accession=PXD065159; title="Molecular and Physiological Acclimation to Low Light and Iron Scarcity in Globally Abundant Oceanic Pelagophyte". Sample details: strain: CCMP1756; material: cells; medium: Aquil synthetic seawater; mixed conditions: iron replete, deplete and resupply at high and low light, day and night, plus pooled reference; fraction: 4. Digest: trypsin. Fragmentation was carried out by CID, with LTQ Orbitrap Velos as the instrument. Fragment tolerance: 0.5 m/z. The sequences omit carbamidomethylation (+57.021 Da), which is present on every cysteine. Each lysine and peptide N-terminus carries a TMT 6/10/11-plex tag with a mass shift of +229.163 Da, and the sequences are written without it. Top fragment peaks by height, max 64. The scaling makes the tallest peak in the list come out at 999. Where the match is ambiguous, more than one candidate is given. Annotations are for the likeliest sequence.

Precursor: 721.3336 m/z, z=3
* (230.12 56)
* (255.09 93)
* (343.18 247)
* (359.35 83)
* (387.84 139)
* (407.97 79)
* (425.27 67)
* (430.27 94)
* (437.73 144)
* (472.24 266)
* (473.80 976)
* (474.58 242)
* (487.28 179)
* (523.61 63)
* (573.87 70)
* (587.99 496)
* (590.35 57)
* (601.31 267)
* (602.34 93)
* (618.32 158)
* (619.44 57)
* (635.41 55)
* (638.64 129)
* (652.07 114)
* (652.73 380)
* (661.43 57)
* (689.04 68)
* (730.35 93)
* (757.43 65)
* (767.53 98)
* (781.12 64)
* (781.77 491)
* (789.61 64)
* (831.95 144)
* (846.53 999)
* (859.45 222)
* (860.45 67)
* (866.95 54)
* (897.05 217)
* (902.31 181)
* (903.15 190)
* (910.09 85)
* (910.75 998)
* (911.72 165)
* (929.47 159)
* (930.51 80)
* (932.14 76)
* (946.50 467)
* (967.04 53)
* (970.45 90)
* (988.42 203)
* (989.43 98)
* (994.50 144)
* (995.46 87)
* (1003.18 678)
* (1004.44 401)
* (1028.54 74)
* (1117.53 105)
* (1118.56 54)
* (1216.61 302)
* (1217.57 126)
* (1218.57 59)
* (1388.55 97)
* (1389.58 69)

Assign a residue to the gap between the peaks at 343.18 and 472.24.
The gap amounts to 129.06; the matching residue is glutamate (E) at residue mass 129.04.

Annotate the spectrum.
{"y3 +APR": 343.18, "y4 +E": 472.24, "y5 +E": 601.31, "y6 +E": 730.35, "y7 +E": 859.45, "y8 +E": 988.42, "y9 +E": 1117.53, "y10 +V": 1216.61, "y12 +GD": 1388.55, "y15^2 +GMR": 866.95, "y16^2 +A": 902.31, "b1 +E": 359.35, "b2 +A": 430.27, "b3 +G": 487.28, "b4 +M": 618.32, "b5^2 +R": 387.84, "b7 +GD": 946.50, "b7^2": 473.80, "b8^2 +V": 523.61, "b9^2 +E": 587.99, "b10^2 +E": 652.73, "b12^2 +EE": 781.77, "b14^2 +EE": 910.75, "b16^2 +AP": 994.50, "y2-NH3": 255.09, "y8-H2O": 970.45, "b5-NH3": 757.43, "b7-NH3": 929.47, "b8-NH3": 1028.54, "a4": 590.35, "y5+i": 602.34, "b4+i": 619.44, "y7+i": 860.45, "b7-NH3+i": 930.51, "y8+i": 989.43, "y9+i": 1118.56, "y10+i": 1217.57, "y12+i": 1389.58}

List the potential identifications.
EAGMRGDVEEEEEEAPR - 99%